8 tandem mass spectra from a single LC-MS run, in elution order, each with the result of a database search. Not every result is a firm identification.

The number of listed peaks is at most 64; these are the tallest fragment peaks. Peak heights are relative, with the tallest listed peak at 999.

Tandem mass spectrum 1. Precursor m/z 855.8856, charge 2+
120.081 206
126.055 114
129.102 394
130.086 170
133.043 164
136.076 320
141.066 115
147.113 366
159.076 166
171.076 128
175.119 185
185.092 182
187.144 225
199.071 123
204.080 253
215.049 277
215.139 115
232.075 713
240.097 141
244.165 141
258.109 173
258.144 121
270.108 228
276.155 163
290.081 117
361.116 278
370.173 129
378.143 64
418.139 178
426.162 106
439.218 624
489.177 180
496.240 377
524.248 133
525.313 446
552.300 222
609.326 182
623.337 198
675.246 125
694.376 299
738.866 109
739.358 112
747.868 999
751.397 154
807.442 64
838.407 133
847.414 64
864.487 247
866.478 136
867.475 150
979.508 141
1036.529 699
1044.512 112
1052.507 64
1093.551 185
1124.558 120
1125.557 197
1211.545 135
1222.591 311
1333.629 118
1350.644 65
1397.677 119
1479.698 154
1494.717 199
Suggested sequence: none found
Measured neutral mass: 1709.757 Da

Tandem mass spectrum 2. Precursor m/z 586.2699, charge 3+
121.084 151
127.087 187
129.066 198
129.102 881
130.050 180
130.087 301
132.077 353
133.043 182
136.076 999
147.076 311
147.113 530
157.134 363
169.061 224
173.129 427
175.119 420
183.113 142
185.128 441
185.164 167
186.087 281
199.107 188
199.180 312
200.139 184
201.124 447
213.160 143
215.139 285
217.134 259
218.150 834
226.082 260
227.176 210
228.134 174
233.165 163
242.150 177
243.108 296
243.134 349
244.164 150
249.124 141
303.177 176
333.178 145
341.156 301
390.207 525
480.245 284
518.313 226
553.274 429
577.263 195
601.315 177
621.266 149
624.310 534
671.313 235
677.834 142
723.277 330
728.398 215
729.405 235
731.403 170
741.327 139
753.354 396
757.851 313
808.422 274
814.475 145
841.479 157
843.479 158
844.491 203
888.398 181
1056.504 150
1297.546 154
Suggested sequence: NQC[Carbamidomethyl]ALNPENTIFDAK and a sodium ion in place of a proton (+21.982 Da), position not fixed by the fragments
Chance of being right: 90%
From protein: Cytosolic heat shock protein 70 (GL50803_0088765, A8BCR6)
Protein's organism: Giardia intestinalis
Measured neutral mass: 1755.788 Da
Peak identities:
y1-H2O	129.10
y1-NH3	130.09
imm C(cam)	133.04
y1	147.11
y2-H2O	200.14
y2-NH3	201.12
y2	218.15
b2-NH3	226.08
b2	243.11
y3	333.18
y4	480.25
y10-NH3++	577.26
y12++	677.83
y13++	757.85
y7	808.42
y9	1056.50

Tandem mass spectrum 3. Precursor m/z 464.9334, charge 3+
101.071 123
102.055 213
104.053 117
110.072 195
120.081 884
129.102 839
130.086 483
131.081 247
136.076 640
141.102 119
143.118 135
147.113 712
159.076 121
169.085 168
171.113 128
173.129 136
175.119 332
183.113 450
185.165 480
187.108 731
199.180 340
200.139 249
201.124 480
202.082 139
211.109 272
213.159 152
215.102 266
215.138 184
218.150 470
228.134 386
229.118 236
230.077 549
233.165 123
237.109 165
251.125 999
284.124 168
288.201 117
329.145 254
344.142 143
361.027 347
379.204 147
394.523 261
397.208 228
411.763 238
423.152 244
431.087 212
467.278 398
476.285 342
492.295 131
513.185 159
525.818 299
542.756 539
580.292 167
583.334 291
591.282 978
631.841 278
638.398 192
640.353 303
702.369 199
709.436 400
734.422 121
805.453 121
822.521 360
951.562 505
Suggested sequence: LNDVELAH[Carbamidomethyl]LLAK
Chance of being right: 70%
Measured neutral mass: 1391.778 Da
Peak identities:
imm E	102.06
imm H	110.07
y1-H2O	129.10
y1-NH3	130.09
y1	147.11
a2	200.14
y2-NH3	201.12
b2-NH3	211.11
y2	218.15
b2	228.13
int NDV	329.15
int DVE	344.14
y7++	411.76
y8-H2O++	467.28
y8++	476.29
int LAH[Carbamidomethyl]L	492.30
y9++	525.82
y10++	583.33
y11-NH3++	631.84
y5	638.40
y11++	640.35
y6	709.44
y7	822.52
y8	951.56

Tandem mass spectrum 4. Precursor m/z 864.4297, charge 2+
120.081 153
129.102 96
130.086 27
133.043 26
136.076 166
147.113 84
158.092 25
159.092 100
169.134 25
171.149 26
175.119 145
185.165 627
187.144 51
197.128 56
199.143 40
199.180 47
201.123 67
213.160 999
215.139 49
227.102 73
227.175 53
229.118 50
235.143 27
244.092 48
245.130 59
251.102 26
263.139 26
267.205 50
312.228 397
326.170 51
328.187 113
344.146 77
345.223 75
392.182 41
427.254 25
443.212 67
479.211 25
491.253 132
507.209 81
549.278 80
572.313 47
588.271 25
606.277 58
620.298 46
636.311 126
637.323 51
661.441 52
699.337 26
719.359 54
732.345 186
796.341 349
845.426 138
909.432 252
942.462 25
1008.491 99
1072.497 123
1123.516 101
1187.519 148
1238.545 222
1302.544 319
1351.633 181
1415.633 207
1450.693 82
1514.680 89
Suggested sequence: LVVLDDYIC[Carbamidomethyl]SGM[Oxidation]GLR isolated at M+1
Chance of being right: 99%
Calculated mass: 1725.8430 Da
From protein: Arginine deiminase (GL50803_00112103, E2RU36)
Protein's organism: Giardia intestinalis
Measured neutral mass: 1726.845 Da (M+1 peak)
Peak identities:
imm C(cam)	133.04
imm Y	136.08
y1-NH3	158.09
int VV-CO	171.15
y1	175.12
a2	185.17
int VV	199.14
int LD-CO	201.12
b2	213.16
int LD	229.12
b3	312.23
int VLD	328.19
int LDD	344.15
y3	345.22
int DYI	392.18
int VVLD	427.25
int VLDD	443.21
int LDDY	507.21
y5	549.28
y6-CH4SO	572.31
y6	636.31
y7-CH4SO	732.35
y7	796.34
y8-CH4SO	845.43
y8	909.43
y9-CH4SO	1008.49
y9	1072.50
y10-CH4SO	1123.52
y10	1187.52
y11-CH4SO	1238.55
y11	1302.54
y12-CH4SO	1351.63
y12	1415.63
y13-CH4SO	1450.69
y13	1514.68

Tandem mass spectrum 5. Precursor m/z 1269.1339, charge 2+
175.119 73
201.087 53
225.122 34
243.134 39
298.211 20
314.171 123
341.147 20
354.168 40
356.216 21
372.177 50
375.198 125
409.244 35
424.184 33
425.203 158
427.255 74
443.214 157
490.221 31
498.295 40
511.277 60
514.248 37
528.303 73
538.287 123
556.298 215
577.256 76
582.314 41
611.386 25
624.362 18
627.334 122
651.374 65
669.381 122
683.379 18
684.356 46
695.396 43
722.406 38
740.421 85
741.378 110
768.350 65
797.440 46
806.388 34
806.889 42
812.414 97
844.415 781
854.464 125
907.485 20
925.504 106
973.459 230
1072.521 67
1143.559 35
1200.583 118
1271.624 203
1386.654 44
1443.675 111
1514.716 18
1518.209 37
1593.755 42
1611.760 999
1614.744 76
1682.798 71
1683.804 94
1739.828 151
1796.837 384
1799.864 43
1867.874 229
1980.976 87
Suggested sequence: ELEALLAGGAPAGDAGAVEPGLSDAER isolated at M+1
Chance of being right: 99%
Calculated mass: 2535.2453 Da
From protein: Kinesin-3 (GL50803_00112846, A8B518)
Protein's organism: Giardia intestinalis
Measured neutral mass: 2536.253 Da (M+1 peak)
Peak identities:
y1	175.12
int EA	201.09
b2-H2O	225.12
b2	243.13
int ALL	298.21
int LEA	314.17
int PAGD	341.15
b3-H2O	354.17
b3	372.18
y3	375.20
b4-H2O	425.20
int LEAL	427.26
b4	443.21
y4	490.22
a5	528.30
b5-H2O	538.29
b5	556.30
y5	577.26
b6-H2O	651.37
b6	669.38
b7-H2O	722.41
b7	740.42
b8	797.44
y17++	806.39
y17++ 13C	806.89
y8	844.42
b9	854.46
b10-H2O	907.49
b10	925.50
y9	973.46
y10	1072.52
y11	1143.56
y12	1200.58
y13	1271.62
y14	1386.65
y15	1443.68
y16	1514.72
y17-H2O	1593.76
y17	1611.76
y18	1682.80
y18 13C	1683.80
y19	1739.83
y20	1796.84
y21	1867.87
y22	1980.98

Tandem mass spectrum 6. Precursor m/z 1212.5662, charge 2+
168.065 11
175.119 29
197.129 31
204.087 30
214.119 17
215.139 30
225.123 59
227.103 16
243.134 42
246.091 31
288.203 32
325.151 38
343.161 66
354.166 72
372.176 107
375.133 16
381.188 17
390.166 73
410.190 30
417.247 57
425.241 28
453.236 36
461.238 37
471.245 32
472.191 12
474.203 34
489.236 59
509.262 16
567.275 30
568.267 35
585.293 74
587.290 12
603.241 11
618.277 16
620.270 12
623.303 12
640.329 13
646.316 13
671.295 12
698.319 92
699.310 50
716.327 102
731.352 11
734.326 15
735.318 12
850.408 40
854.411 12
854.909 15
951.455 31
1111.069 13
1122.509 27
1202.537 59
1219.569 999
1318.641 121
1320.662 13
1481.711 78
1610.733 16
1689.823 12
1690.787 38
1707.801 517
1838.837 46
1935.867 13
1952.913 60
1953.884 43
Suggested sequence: EIEVNMPEYVPGNTGFNDELR isolated at M+1
Chance of being right: 99%
Calculated mass: 2422.1111 Da
From protein: T-complex protein 1 subunit eta (GL50803_0016124, A8BBI5)
Protein's organism: Giardia intestinalis
Measured neutral mass: 2423.118 Da (M+1 peak)
Peak identities:
y1	175.12
int VP	197.13
int VN	214.12
a2	215.14
b2-H2O	225.12
int PE	227.10
b2	243.13
int NM	246.09
y2	288.20
int EVN-H2O	325.15
int EVN	343.16
b3-H2O	354.17
b3	372.18
int PEY	390.17
y3	417.25
b4-H2O	453.24
b4	471.25
int EVNM	474.20
int PEYV	489.24
b5-H2O	567.28
b5-NH3	568.27
b5	585.29
y5	646.32
b6-H2O	698.32
b6-NH3	699.31
b6	716.33
y7	850.41
y15++	854.41
y15++ 13C	854.91
y8	951.46
y10	1122.51
y11-NH3	1202.54
y11	1219.57
y12	1318.64
y13	1481.71
y14	1610.73
y15-NH3	1690.79
y15	1707.80
y16	1838.84
y17-NH3	1935.87

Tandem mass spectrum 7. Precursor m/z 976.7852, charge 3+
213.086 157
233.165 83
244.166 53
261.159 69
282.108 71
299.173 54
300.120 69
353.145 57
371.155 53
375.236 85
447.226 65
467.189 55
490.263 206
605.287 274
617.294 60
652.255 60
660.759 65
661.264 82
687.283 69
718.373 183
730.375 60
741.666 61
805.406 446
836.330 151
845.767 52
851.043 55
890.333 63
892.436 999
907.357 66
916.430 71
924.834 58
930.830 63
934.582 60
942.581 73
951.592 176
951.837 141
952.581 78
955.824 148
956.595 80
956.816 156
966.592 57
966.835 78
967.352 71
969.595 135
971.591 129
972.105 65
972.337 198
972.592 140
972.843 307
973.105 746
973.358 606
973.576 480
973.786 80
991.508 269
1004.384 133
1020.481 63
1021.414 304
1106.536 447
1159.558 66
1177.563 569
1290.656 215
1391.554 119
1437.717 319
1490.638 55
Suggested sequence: FC[Carbamidomethyl]DENGIANPDSAVFLADVSSIDDLSR isolated at M+1
Chance of being right: 99%
Calculated mass: 2926.3291 Da
From protein: Ankyrin repeat protein 1 (GL50803_0041212, A0A644EYT1)
Protein's organism: Giardia intestinalis
Measured neutral mass: 2927.334 Da (M+1 peak)
Peak identities:
int PD	213.09
int FL-CO	233.17
int FL	261.16
int PDS-H2O	282.11
int IAN	299.17
int PDS	300.12
int PDSA	371.16
y3	375.24
int FLAD	447.23
y4	490.26
y5	605.29
int PDSAVF	617.29
y6	718.37
y7	805.41
b7	836.33
b8-NH3	890.33
y8	892.44
b8	907.36
y9	991.51
b9-NH3	1004.38
b9	1021.41
y10	1106.54
y11-H2O	1159.56
y11	1177.56
y12	1290.66
b13	1391.55
y13	1437.72
b14	1490.64

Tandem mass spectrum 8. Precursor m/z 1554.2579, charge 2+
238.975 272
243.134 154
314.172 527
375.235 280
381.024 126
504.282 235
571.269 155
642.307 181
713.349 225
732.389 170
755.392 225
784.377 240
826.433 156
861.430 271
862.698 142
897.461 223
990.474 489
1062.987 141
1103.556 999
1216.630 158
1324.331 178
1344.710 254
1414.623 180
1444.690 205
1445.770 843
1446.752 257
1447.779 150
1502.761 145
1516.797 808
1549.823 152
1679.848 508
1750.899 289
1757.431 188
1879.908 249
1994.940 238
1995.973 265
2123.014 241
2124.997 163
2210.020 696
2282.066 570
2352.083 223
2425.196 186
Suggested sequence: IAELEQAAASQDEAYATQILEEEVESLR isolated at M+1
Chance of being right: 99%
Calculated mass: 3105.4990 Da
Measured neutral mass: 3106.501 Da (M+1 peak)
Peak identities:
int EL	243.13
b3	314.17
y3	375.24
y4	504.28
y6	732.39
b7	755.39
b8	826.43
y7	861.43
b9	897.46
y8	990.47
y9	1103.56
y10	1216.63
y11	1344.71
y12	1445.77
y13	1516.80
y14	1679.85
y15	1750.90
y16	1879.91
y17	1994.94
y18	2123.01
y19	2210.02
y21	2352.08

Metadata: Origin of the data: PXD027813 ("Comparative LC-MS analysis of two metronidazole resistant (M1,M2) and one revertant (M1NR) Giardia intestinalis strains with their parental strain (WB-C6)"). Organism of origin: Giardia lamblia ATCC 50803. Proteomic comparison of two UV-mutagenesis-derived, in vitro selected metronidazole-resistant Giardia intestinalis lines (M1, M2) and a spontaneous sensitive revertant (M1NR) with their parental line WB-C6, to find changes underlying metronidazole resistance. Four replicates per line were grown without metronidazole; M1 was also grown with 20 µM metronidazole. Sample conditions: material: trophozoite cells; medium: TYI-S-33; strain: WB-C6; genotype: parental, metronidazole sensitive. Enzymatic digestion was performed using trypsin. Note that the data were acquired on Q Exactive Plus with HCD fragmentation.